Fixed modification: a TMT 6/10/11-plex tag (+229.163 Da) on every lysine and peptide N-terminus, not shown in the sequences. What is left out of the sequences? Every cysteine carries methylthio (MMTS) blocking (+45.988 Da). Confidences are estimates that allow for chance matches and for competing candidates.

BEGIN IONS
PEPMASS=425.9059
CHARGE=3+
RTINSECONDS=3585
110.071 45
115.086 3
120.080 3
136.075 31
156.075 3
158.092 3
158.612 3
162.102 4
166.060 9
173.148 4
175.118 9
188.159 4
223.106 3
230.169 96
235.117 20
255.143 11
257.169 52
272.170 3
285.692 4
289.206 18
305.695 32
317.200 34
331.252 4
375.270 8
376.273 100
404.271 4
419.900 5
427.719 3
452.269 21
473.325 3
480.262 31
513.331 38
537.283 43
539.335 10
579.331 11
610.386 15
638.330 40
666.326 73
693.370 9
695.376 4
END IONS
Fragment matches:
110.071	Imm-H
136.075	Imm-Y
230.169	cleaved tag
235.117	internal-PH
257.169	y2++
289.206	a1
305.695	y3++
317.200	b1
376.273	y1
419.900	parent-H2O+++
452.269	a2
480.262	b2
513.331	y2
537.283	b3
610.386	y3
638.330	a4
666.326	b4
Putative IDs:
- SYGEPHK (0.99)
Elemental formula: C52[13C]8H92N12[15N]2O16; Theoretical neutral mass: 1274.7025 Da; Mass error: -5.2 ppm; Share of listed intensity explained: 85%; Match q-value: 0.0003; Neutral mass: 1274.696 Da; Residues the ladder does not order: none

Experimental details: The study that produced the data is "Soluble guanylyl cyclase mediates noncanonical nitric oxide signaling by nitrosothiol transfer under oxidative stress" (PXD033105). Species listed for the study: Mus musculus and Rattus norvegicus. The proteins were cleaved with trypsin. The peptides were measured on Q Exactive HF.